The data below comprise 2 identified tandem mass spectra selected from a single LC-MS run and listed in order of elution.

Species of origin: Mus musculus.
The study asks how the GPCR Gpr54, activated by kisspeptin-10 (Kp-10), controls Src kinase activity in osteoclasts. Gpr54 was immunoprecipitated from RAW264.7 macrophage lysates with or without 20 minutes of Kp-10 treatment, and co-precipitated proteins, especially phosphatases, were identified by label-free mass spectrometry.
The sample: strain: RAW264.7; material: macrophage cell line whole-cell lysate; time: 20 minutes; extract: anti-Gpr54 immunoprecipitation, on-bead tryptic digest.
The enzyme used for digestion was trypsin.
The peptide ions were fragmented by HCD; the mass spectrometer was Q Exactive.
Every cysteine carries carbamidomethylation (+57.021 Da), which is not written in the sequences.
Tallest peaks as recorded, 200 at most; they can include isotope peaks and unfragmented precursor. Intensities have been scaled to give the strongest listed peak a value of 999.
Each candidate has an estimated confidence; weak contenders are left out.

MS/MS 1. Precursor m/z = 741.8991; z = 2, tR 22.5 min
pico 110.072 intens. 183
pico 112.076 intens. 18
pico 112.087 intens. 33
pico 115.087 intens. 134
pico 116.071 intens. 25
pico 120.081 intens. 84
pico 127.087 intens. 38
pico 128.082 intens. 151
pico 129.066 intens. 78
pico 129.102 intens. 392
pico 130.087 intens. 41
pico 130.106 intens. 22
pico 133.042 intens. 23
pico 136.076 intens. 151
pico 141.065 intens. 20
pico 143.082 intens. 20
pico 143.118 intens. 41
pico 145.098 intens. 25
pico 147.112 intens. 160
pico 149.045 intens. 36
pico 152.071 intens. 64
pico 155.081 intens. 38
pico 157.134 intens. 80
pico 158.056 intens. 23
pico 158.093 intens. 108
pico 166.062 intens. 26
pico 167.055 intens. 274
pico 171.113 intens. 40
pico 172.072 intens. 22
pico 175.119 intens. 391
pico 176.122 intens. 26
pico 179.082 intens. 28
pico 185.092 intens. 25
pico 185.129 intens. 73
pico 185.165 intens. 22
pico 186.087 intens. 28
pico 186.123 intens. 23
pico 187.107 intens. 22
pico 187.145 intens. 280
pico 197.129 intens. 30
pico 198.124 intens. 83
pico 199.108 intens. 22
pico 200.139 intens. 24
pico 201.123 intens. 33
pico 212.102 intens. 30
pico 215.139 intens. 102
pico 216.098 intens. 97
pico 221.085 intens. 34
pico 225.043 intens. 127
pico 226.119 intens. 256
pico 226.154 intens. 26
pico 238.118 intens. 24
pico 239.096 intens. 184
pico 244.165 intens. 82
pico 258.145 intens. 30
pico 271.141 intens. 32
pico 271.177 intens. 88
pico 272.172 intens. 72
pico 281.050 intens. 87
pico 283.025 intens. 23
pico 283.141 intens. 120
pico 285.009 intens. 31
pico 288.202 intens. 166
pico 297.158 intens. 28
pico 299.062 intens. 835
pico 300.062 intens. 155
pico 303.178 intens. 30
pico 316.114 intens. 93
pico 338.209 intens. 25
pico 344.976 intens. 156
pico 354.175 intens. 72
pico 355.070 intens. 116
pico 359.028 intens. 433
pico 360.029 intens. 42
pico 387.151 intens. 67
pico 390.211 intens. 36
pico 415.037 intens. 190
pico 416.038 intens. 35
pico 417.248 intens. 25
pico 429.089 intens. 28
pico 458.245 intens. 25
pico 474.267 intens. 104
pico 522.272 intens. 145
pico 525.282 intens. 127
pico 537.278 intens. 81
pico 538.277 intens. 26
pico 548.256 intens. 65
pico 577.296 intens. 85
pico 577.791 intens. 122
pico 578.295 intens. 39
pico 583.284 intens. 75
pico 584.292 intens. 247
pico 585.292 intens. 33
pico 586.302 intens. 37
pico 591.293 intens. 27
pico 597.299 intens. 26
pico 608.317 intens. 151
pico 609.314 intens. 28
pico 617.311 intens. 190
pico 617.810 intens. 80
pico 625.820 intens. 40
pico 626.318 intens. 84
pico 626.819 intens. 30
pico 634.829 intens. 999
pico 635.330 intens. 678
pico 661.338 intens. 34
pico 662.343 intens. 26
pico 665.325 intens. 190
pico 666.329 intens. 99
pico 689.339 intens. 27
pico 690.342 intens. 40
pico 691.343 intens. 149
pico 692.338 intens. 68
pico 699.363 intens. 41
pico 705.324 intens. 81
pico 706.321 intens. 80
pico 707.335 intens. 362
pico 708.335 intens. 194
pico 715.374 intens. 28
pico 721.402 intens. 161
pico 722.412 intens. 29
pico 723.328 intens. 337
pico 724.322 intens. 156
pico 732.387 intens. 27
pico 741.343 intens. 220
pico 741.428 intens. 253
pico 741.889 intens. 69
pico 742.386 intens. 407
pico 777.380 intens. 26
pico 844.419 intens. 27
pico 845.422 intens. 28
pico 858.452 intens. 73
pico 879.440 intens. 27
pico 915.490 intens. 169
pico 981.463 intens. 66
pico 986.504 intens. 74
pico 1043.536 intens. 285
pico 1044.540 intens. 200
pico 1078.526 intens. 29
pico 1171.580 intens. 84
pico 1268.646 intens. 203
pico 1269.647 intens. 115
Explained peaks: 175.12 -> y1 | 303.18 -> y2 | 390.21 -> y3 | 537.28 -> y4 | 608.32 -> y5 | 721.40 -> y6 | 858.45 -> y7 | 915.49 -> y8 | 458.25 -> y8 2+ | 986.50 -> y9 | 1043.54 -> y10 | 522.27 -> y10 2+ | 1171.58 -> y11 | 586.30 -> y11 2+ | 1268.65 -> y12 | 634.83 -> y12 2+ | 215.14 -> b2 | 158.09 -> y1-NH3 | 591.29 -> y5-NH3 | 577.30 -> y11-H2O 2+ | 577.79 -> y11-NH3 2+ | 625.82 -> y12-H2O 2+ | 626.32 -> y12-NH3 2+ | 197.13 -> b2-H2O | 187.15 -> a2 | 741.89 -> prec 2+ | 186.09 -> internal-GAG | 283.14 -> internal-PQG | 354.18 -> internal-PQGA | 548.26 -> internal-PQGAGH | 110.07 -> Imm-H | 112.09 -> Imm-R-NH3 | 120.08 -> Imm-F | 176.12 -> y1 13C | 538.28 -> y4 13C | 578.30 -> y11-NH3 2+ 13C | 626.82 -> y12-NH3 2+ 13C | 635.33 -> y12 2+ 13C | 722.41 -> y6 13C | 1044.54 -> y10 13C | 1269.65 -> y12 13C
Putative IDs:
1. TLPQGAGHLAFSQR | very strong
PTMs: none; Backbone bonds with an ion: 12 of 13; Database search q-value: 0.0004; Protein's organism: Mus musculus; Precursor neutral mass: 1481.784 Da

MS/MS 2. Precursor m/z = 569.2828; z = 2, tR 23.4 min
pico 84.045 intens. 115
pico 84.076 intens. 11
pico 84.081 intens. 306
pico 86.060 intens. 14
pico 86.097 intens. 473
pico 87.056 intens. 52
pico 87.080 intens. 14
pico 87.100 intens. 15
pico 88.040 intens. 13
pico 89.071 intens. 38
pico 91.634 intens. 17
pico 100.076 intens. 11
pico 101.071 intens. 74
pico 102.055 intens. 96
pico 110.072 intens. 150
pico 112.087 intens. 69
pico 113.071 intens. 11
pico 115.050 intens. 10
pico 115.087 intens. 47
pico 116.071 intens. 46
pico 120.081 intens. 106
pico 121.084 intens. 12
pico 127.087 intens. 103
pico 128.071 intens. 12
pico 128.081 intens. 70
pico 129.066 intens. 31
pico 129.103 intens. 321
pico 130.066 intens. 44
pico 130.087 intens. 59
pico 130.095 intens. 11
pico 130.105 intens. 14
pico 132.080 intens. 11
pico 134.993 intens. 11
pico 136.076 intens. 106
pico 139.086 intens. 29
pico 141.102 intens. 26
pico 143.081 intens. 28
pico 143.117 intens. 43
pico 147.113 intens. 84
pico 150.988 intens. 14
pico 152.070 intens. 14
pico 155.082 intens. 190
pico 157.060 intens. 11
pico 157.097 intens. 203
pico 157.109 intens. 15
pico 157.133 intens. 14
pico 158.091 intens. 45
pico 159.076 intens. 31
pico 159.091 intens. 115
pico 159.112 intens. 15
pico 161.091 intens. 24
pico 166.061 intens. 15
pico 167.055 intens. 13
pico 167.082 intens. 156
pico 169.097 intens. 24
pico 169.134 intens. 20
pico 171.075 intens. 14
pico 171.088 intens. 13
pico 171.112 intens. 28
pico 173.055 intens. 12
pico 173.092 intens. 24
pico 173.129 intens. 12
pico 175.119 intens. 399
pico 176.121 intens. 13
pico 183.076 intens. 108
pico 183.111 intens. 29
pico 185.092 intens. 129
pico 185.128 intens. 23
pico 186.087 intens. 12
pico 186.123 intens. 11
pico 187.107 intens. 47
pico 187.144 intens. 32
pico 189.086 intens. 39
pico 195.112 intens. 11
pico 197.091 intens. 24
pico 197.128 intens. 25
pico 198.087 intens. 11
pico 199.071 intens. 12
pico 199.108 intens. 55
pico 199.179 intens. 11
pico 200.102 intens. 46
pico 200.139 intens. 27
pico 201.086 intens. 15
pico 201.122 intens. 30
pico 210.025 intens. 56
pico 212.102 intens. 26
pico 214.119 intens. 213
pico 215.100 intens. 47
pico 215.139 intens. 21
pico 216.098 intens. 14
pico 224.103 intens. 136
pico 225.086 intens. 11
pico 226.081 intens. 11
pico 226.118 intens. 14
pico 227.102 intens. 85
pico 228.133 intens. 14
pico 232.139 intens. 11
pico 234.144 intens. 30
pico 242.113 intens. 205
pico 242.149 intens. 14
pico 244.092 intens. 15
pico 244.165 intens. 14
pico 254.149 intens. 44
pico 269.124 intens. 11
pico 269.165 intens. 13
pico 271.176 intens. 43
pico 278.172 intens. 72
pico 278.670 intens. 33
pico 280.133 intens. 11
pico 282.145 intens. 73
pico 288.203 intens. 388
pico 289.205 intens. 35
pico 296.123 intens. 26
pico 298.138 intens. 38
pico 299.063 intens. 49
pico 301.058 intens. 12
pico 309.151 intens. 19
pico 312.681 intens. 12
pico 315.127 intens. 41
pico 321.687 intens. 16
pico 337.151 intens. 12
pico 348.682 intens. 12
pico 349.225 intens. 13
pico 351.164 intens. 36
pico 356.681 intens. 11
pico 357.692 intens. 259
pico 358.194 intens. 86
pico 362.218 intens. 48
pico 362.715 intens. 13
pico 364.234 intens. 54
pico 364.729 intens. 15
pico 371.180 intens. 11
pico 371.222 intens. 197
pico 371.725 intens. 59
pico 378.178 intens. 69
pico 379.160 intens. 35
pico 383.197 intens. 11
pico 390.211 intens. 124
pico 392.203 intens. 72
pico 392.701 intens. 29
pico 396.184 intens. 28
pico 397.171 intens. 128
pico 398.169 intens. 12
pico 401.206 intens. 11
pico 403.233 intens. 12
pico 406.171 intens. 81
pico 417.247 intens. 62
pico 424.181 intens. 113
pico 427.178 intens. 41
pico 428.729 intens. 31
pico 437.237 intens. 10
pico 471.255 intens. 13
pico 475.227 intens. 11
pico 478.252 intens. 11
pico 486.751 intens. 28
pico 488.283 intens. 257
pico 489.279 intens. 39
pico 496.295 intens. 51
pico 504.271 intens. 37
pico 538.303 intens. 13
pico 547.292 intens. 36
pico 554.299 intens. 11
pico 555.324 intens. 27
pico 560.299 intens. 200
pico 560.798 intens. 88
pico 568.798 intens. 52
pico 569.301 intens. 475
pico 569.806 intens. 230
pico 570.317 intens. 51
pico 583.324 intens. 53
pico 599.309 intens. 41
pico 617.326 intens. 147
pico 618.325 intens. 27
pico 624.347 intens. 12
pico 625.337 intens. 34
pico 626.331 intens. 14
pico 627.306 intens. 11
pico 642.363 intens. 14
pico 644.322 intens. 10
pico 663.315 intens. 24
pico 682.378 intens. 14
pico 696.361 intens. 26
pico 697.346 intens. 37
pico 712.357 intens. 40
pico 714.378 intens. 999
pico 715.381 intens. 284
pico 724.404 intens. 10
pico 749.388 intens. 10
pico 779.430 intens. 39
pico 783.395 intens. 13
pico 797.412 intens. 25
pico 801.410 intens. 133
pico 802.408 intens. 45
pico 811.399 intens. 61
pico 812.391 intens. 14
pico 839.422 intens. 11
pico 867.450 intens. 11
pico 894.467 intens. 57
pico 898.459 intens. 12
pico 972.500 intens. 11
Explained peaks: 175.12 -> y1 | 288.20 -> y2 | 417.25 -> y3 | 488.28 -> y4 | 617.33 -> y5 | 714.38 -> y6 | 357.69 -> y6 2+ | 801.41 -> y7 | 401.21 -> y7 2+ | 898.46 -> y8 | 183.08 -> b2 | 337.15 -> b4 | 424.18 -> b5 | 157.11 -> y1-H2O | 158.09 -> y1-NH3 | 271.18 -> y2-NH3 | 471.26 -> y4-NH3 | 599.31 -> y5-H2O | 696.36 -> y6-H2O | 697.35 -> y6-NH3 | 783.40 -> y7-H2O | 392.20 -> y7-H2O 2+ | 406.17 -> b5-H2O | 84.05 -> a1 | 155.08 -> a2 | 212.10 -> a3 | 129.07 -> internal-AG | 157.10 -> internal-PS-CO | 167.08 -> internal-PS-H2O | 173.09 -> internal-EA-CO | 185.09 -> internal-PS | 199.11 -> internal-PE-CO | 201.09 -> internal-EA | 224.10 -> internal-GPS-H2O | 226.12 -> internal-AGP | 227.10 -> internal-PE | 242.11 -> internal-GPS | 282.15 -> internal-PSP | 298.14 -> internal-PEA | 86.10 -> Imm-L/I | 101.07 -> Imm-Q | 102.06 -> Imm-E | 112.09 -> Imm-R-NH3 | 87.10 -> Imm-L/I 13C | 176.12 -> y1 13C | 289.21 -> y2 13C | 358.19 -> y6 2+ 13C | 618.33 -> y5 13C | 715.38 -> y6 13C | 802.41 -> y7 13C
Putative IDs:
1. (pyro)-QAGPSPEAELR | very strong
PTMs: cyclisation to pyroglutamate on the N-terminus; Backbone bonds with an ion: 9 of 10; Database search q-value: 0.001; Protein's organism: Mus musculus; Precursor neutral mass: 1136.551 Da